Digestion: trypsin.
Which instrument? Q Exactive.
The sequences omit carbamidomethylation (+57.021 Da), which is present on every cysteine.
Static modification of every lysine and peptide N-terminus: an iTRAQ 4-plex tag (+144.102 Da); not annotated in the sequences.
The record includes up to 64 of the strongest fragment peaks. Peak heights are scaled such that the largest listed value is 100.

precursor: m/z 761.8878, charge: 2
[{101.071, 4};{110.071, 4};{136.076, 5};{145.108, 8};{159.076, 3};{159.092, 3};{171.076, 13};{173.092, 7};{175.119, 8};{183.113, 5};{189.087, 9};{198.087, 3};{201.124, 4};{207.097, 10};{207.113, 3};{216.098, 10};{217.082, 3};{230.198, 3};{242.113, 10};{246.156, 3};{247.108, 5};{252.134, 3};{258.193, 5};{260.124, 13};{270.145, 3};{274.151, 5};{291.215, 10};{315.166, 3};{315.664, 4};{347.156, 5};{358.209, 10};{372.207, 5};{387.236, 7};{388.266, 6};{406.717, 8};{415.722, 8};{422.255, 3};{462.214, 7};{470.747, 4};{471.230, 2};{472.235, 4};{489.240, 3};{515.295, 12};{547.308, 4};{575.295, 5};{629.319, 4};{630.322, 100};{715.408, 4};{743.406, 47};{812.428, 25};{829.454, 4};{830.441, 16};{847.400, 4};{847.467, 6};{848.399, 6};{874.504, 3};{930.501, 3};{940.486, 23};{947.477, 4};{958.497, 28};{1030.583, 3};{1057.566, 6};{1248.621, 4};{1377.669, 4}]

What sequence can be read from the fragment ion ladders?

The precursor is at m/z 761.8878, its charge is 2+, and its neutral mass is 1521.761 Da.

b ladder, read from the N-terminal end, beginning with a proton (1.007):
b1 258.193: +257.186 = L/I with the terminal +144.10
b2 387.236: +129.043 = E
b3 515.295: +128.059 = Q
b4 630.322: +115.027 = D
b5 743.406: +113.084 = L/I
b6 830.441: +87.035 = S
b7 958.497: +128.056 = Q
b8 1057.566: +99.069 = V
Between the last b ion and the whole peptide (MH+ - H2O): 447.19 = a gap (residues unknown)

The steps fix LEQDLSQV<gap 447.19>, where a mass stands for residues that they leave open. L stands for leucine or isoleucine, which have the same mass.

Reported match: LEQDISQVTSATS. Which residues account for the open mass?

Gap 447.19 -> TSATS (447.197)
Whole peptide: calculated 1521.764 Da, measured 1521.761.

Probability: 99%
Ions assigned: 207.097 y2 | 258.193 b1 | 387.236 b2 | 515.295 b3 | 630.322 b4 | 743.406 b5 | 830.441 b6 | 958.497 b7 | 1057.566 b8 | 189.087 y2-H2O | 260.124 y3-H2O | 347.156 y4-H2O | 812.428 b6-H2O | 940.486 b7-H2O | 230.198 a1 | 715.408 a5 | 930.501 a7 | 159.076 internal-SA | 173.092 internal-AT | 183.113 internal-IS-H2O | 198.087 internal-SQ-H2O | 201.124 internal-IS | 216.098 internal-SQ | 315.166 internal-SQV | 101.071 Q immonium | 145.108 cleaved tag